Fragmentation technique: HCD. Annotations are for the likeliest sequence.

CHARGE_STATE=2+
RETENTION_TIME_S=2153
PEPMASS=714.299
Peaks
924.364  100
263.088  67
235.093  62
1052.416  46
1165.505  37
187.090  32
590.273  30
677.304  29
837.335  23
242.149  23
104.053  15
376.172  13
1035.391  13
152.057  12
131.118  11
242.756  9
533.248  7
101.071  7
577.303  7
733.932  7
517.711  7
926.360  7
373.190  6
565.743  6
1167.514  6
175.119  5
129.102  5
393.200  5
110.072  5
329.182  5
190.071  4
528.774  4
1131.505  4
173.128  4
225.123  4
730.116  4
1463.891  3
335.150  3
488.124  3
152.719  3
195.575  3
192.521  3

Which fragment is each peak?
{"175.119": "y1", "335.150": "y2", "533.248": "y4", "590.273": "y5", "677.304": "y6", "837.335": "y7", "924.364": "y8", "1052.416": "y9", "1165.505": "y10", "263.088": "b2", "376.172": "b3", "1035.391": "y9-NH3", "517.711": "y9-H2O²⁺", "235.093": "a2", "242.149": "internal-LQ", "329.182": "internal-LQS", "373.190": "internal-MLQ", "101.071": "Imm-Q", "104.053": "Imm-M"}

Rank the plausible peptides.
MMLQSC[+57.0215]SGPTC[+57.0215]R
P(correct): 0.99
Next best: none

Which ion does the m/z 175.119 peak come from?
m/z: 175.119 | Ion: y1 | Description: the last residue (R), charge 1+

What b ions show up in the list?
b2 and b3.

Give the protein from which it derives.
N-acetylglucosamine-6-sulfatase (GNS, P15586), residues 508 to 519.

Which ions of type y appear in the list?
y1, y2, y4, y5, y6, y7, y8, y9 and y10.